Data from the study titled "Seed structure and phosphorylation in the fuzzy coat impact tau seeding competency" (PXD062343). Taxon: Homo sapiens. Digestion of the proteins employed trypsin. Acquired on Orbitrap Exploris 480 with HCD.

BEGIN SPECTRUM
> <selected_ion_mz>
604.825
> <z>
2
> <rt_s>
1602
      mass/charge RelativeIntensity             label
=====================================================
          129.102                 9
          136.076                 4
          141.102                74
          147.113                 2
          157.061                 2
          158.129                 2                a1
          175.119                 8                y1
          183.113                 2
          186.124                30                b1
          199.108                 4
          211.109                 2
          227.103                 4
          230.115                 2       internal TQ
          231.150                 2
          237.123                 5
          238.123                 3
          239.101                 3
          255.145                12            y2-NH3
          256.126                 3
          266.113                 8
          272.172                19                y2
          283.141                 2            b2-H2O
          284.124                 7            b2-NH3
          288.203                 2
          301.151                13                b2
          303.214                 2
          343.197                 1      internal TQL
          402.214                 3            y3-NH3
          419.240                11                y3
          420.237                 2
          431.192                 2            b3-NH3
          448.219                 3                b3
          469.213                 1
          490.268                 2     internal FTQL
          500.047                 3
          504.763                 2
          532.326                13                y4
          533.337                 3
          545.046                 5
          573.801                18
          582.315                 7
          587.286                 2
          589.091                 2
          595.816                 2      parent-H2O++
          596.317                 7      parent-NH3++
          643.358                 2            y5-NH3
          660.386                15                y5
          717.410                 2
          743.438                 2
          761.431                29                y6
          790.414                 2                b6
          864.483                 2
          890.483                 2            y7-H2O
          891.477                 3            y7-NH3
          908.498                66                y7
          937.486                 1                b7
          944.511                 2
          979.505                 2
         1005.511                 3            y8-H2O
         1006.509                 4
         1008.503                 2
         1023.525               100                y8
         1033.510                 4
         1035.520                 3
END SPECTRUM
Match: (+57.02)-KDFTQLFPR
Estimated probability: 0.55
Close rivals: K(+57.02)DFTQLFPR, probability 0.35